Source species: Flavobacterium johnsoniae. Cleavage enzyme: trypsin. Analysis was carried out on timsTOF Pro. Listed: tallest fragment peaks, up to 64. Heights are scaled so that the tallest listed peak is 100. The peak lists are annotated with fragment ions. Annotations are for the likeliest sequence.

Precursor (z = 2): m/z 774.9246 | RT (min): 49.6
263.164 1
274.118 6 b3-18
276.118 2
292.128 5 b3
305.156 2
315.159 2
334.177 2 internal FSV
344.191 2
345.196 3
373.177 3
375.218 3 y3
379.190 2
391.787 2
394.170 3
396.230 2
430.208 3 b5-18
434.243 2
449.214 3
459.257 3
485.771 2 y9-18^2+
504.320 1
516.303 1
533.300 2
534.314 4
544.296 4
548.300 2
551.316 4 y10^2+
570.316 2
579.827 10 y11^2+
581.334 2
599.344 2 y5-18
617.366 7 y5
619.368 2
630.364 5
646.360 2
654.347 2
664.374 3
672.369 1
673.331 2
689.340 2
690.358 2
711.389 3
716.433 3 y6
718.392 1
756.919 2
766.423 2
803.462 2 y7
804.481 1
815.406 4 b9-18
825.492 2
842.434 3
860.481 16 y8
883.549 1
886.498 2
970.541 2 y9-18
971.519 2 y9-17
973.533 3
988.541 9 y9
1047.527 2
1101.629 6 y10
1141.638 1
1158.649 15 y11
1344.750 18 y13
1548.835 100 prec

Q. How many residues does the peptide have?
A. Residues: 15.

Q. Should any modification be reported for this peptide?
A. No, none.

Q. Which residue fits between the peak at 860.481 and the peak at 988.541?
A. The match is glutamine (Q): gap 128.060, residue mass 128.059.

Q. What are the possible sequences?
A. GFSVGLQGSVNKIDK
Probability correct: 99%

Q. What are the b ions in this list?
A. b3.

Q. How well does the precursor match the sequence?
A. The m/z should be 774.9227 in theory, so the error is +2.5 ppm.

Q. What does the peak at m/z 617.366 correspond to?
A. The peak at m/z 617.366 is assigned to y5, which represents the last 5 residues (NKIDK), charge 1+.